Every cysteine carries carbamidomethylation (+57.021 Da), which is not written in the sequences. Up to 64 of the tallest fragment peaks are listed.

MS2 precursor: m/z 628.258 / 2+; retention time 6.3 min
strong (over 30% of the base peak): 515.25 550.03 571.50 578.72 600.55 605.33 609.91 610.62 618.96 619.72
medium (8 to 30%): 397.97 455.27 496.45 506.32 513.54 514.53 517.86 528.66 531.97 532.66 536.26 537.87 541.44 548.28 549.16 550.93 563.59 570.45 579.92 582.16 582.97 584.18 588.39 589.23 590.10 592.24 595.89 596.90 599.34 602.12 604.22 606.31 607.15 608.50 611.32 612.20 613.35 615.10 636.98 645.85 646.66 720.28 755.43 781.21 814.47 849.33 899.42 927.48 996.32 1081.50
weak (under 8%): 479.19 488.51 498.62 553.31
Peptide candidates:
* VCM[+15.9949]ESPGATCK: 99%
Chemical formula: C48H82N14O19S3
Calculated mass: 1254.5043 Da
Backbone bonds with an ion: 4 of 10
Neutral mass: 1254.501 Da
Residues whose order the peaks leave open: E4-G7, A8-K11
What each peak is: precursor-H2O^2+ (618.96) | y10^2+ (578.72) | y9 (996.32) | y5 or b4 (536.26) | y8 (849.33) | y7 or b6 (720.28) | y9^2+ (498.62) | y4 (479.19)

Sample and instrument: Conditions of this sample: run type: standard; material: synthetic tryptic peptide pool. Fragmentation was carried out by CID, with Orbitrap Fusion ETD as the instrument. Fragments were measured at unit resolution, so match them within 0.5 m/z. The peptides are synthetic standards.